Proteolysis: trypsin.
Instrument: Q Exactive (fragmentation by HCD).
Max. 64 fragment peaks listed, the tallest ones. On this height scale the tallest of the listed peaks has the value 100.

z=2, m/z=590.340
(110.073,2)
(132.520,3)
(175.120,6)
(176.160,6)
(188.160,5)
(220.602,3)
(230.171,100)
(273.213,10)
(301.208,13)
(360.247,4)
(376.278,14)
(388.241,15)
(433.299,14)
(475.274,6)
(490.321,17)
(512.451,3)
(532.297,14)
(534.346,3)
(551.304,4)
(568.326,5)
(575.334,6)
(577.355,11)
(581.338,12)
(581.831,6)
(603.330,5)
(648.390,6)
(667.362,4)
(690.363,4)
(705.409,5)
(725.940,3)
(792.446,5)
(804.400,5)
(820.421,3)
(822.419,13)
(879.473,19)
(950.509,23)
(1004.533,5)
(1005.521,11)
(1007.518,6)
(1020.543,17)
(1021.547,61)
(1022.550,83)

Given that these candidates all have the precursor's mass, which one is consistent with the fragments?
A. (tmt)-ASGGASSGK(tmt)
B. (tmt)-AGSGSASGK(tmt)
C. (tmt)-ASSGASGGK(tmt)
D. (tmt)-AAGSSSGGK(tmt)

C, (tmt)-ASSGASGGK(tmt). Matched b and y ion counts: 7 for A, 5 for B, 15 for C and 9 for D.

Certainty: 0.99
Matched peaks: 230.171 is tag ion, 273.213 is a1, 301.208 is b1, 360.247 is a2, 376.278 is y1, 388.241 is b2, 433.299 is y2, 475.274 is b3, 490.321 is y3, 532.297 is b4, 575.334 is a5, 577.355 is y4, 581.338 is parent-H2O 2+, 581.831 is parent-NH3 2+, 603.330 is b5, 648.390 is y5, 690.363 is b6, 705.409 is y6, 792.446 is y7, 804.400 is b8, 879.473 is y8